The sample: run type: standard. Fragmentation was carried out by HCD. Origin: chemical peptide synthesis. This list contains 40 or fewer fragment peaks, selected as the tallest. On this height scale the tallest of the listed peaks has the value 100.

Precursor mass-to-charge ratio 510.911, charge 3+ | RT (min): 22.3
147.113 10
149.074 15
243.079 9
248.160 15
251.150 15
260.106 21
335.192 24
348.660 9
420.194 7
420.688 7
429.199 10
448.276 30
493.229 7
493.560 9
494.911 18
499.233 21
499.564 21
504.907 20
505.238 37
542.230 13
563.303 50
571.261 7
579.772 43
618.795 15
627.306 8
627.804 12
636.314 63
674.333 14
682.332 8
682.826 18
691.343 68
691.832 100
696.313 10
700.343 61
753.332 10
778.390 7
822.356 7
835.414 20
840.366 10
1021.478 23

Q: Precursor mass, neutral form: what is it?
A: Applying (m/z − 1.00728) × 3 yields 1529.711 Da.

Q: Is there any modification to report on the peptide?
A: No, nothing to report.

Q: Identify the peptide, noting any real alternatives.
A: {"MQLHGEGSQDLSTK": 0.99}

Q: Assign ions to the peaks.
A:
* 147.113 = y1
* 243.079 = b2-NH3
* 248.160 = y2
* 251.150 = int. LH
* 260.106 = b2
* 335.192 = y3
* 348.660 = b6^2
* 420.688 = b8^2
* 448.276 = y4
* 504.907 = precursor-H2O^3
* 505.238 = precursor-NH3^3
* 542.230 = b10^2
* 563.303 = y5
* 571.261 = y11-NH3^2
* 579.772 = y11^2
* 627.306 = y12-H2O^2
* 627.804 = y12-NH3^2
* 636.314 = y12^2
* 674.333 = y6-NH3
* 691.343 = y13-H2O^2
* 691.832 = y13-NH3^2
* 696.313 = b6
* 700.343 = y13^2
* 753.332 = b7
* 778.390 = y7
* 822.356 = b8-H2O
* 835.414 = y8
* 840.366 = b8
* 1021.478 = y10

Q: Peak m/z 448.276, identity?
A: That peak, m/z 448.276, is y4: the last 4 residues (LSTK), charge 1+.

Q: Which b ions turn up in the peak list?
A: b2, b6, b7, b8 and b10.